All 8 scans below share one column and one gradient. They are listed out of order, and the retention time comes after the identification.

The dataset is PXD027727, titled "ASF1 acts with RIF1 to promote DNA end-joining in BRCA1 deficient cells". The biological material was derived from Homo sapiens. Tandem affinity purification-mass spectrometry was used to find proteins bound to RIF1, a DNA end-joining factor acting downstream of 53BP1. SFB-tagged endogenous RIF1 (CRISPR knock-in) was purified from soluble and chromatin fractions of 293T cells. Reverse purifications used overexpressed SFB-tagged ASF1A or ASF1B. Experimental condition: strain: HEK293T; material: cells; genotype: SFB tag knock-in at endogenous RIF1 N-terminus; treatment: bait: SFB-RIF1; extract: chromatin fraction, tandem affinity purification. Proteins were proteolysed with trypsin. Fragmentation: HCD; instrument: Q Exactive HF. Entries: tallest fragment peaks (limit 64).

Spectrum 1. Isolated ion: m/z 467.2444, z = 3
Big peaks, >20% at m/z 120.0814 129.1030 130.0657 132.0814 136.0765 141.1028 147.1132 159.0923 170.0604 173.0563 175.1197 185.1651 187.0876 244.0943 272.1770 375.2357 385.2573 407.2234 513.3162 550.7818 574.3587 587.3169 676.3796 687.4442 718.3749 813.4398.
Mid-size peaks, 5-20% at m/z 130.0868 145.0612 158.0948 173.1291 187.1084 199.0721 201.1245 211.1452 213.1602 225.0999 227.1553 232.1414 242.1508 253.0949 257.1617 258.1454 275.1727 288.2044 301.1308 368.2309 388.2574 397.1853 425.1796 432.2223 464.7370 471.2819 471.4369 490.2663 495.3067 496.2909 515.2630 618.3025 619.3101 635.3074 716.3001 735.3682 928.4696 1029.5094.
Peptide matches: {"LWATDHYQPLR": "very strong"}
Fragment annotation: y5 at 676.38; y1 at 175.12; imm W at 159.09; y3 at 385.26; y4 at 513.32; y6 at 813.44; y6^2 at 407.22; imm Y at 136.08; a2 at 272.18; y9^2 at 550.78; y4-NH3 at 496.29; int(DH) at 253.09; y7 at 928.47; y3-NH3 at 368.23; int(HY) at 301.13; y7^2 at 464.74; y8 at 1029.51; y4-H2O at 495.31; y1-NH3 at 158.09; y10-NH3^2 at 635.31; int(ATDH) at 425.18; y4^2 at 257.16; y8^2 at 515.26; int(DH-CO) at 225.10; y2 at 288.20; int(PL) at 211.15
Recorded at 50.9 min

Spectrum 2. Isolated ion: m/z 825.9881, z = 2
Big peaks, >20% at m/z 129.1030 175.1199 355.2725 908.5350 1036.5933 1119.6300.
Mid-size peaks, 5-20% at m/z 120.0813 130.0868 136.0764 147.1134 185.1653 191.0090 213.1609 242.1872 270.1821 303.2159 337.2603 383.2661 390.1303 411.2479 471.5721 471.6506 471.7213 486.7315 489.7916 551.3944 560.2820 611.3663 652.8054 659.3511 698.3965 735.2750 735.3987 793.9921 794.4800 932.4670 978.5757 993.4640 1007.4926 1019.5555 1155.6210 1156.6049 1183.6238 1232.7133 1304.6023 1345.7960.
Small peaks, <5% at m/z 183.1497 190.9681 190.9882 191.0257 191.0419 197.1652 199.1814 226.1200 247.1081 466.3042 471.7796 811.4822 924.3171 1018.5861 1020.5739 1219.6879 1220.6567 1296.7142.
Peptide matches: {"LKLLM[+15.9949]QPLSSIHVR": "very strong"}
Fragment annotation: y8 at 908.54; y10-CH4SO at 1119.63; y9 at 1036.59; y1 at 175.12; b3 at 355.27; b2 at 242.19; y11-CH4SO at 1232.71; y6 at 698.40; y10 at 1183.62; b3-H2O at 337.26; b5-CH4SO at 551.39; y12-CH4SO at 1345.80; prec-CH4SO^2 at 793.99; y3 at 411.25; y5 at 611.37; y11 at 1296.71; y9-H2O at 1018.59; y7 at 811.48
Recorded at 56.1 min

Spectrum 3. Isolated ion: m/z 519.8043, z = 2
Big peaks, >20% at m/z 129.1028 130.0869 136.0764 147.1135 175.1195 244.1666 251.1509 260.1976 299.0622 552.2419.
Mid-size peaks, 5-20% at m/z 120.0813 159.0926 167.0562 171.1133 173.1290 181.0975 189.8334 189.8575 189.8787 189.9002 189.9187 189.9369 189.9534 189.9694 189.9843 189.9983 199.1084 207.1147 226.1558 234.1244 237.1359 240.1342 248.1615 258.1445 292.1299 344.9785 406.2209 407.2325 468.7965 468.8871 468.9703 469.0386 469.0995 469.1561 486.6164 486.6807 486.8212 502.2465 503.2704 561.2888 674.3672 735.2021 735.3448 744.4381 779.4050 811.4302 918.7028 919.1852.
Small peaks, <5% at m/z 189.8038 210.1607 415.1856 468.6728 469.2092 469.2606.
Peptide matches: {"KVHLGEDLK": "very strong"}
Fragment annotation: y1-H2O at 129.10; y1 at 147.11; y2 at 260.20; y1-NH3 at 130.09; b7 at 779.41; y5 at 561.29; y6 at 674.37; y7 at 811.43; y7^2 at 406.22; b2-H2O at 210.16; int(LGED) at 415.19
Recorded at 24.3 min

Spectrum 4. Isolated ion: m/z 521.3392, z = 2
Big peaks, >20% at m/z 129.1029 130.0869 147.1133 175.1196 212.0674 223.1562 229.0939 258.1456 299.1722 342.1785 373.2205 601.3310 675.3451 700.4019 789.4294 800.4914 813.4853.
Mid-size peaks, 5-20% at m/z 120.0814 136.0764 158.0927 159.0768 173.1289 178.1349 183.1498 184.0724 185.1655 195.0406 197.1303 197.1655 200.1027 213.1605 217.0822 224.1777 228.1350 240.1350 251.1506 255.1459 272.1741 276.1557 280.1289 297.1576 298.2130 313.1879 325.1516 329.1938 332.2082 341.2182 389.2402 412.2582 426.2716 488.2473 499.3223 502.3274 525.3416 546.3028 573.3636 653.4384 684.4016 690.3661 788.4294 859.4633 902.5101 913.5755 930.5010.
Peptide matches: {"KLVQALLEK": "very strong"}
Fragment annotation: y1-H2O at 129.10; y7 at 800.49; y1 at 147.11; y2-H2O at 258.15; y1-NH3 at 130.09; y3 at 389.24; y8 at 913.58; y5 at 573.36; y6-NH3 at 684.40; y2 at 276.16; y4 at 502.33; b6 at 653.44; b2-H2O at 224.18
Recorded at 41.7 min

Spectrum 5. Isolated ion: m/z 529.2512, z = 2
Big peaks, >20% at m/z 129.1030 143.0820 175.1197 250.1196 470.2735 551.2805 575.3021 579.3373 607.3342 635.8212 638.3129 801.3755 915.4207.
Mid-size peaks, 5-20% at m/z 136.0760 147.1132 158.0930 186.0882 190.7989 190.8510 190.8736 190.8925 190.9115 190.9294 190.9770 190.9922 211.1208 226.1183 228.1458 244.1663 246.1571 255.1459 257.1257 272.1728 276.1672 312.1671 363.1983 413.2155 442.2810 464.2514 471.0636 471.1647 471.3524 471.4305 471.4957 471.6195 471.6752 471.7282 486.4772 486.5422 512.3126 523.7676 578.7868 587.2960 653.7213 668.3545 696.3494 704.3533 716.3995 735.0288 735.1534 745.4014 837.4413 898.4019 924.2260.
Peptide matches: {"AANYSSTSTR": "very strong"}
Fragment annotation: y6 at 638.31; y1 at 175.12; y7 at 801.38; y5 at 551.28; b2 at 143.08; y8 at 915.42; y1-NH3 at 158.09; b3 at 257.13; imm Y at 136.08; y8-NH3 at 898.40; int(AN) at 186.09; y4 at 464.25; y2 at 276.17; y3 at 363.20
Recorded at 15.8 min

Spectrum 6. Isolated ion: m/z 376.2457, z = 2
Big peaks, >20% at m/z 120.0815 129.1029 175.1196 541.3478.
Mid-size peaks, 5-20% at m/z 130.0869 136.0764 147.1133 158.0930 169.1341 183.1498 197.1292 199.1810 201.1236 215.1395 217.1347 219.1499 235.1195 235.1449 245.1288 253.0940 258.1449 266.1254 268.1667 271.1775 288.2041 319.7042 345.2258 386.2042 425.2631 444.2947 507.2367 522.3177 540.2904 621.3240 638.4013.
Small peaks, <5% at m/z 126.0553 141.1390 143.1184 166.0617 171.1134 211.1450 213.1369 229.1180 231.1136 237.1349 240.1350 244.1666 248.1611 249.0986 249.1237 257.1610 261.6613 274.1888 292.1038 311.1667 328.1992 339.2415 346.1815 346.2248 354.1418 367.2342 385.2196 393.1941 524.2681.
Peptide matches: {"IPPVAVR": "very strong"}
Fragment annotation: y5 at 541.35; y1 at 175.12; y5^2 at 271.18; y4 at 444.29; y3 at 345.23; int(PVA) at 268.17; y6^2 at 319.70; a2 at 183.15; y1-NH3 at 158.09; y6 at 638.40; y3-NH3 at 328.20; y2-NH3 at 257.16; b2 at 211.15; y2 at 274.19; int(PVAV) at 367.23
Recorded at 31.3 min

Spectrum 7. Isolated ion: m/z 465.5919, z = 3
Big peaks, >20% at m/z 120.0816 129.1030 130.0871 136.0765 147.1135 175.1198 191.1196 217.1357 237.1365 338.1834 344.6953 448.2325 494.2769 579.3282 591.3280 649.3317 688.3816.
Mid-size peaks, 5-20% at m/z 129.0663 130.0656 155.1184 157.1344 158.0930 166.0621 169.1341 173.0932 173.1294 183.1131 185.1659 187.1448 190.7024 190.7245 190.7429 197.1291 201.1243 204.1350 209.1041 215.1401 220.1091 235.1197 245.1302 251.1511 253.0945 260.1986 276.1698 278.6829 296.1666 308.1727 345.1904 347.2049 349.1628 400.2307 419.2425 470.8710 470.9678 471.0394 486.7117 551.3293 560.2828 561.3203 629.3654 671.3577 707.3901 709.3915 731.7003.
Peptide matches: {"VHAGTLQPPFTAR": "very strong"}
Fragment annotation: y5 at 591.33; y6 at 688.38; imm F at 120.08; y1 at 175.12; b2 at 237.14; b5-H2O at 448.23; y4 at 494.28; y6^2 at 344.70; int(PF-CO) at 217.14; b6 at 579.33; b3 at 308.17; y1-NH3 at 158.09; b7-H2O^2 at 345.19; b6-H2O at 561.32; y5^2 at 296.17; int(TL-CO) at 187.14; y3 at 347.20; int(HA) at 209.10; int(TL) at 215.14; y6-NH3 at 671.36; int(PF) at 245.13; int(AG) at 129.07; int(TL-H2O) at 197.13; a6 at 551.33; int(TA) at 173.09; b7 at 707.39
Recorded at 45.2 min

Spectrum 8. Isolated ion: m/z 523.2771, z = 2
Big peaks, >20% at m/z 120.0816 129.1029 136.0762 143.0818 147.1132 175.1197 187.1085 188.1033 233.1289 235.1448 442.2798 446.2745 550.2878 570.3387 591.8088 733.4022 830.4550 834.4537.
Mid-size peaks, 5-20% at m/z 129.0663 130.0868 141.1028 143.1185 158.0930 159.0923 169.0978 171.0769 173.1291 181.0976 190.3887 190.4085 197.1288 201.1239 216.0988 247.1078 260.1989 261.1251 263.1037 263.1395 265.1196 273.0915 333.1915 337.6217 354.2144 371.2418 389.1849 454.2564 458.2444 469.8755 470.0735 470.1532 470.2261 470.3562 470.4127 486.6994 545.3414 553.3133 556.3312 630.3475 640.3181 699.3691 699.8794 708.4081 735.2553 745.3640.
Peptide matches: {"NTPYQAPVR": "very strong"}
Fragment annotation: y7 at 830.46; imm Y at 136.08; y1 at 175.12; y6 at 733.40; y5 at 570.34; y4 at 442.28; a2 at 188.10; y3 at 371.24; b2 at 216.10; y5-NH3 at 553.31; y3-NH3 at 354.21; int(PYQ) at 389.18; y1-NH3 at 158.09
Recorded at 29.6 min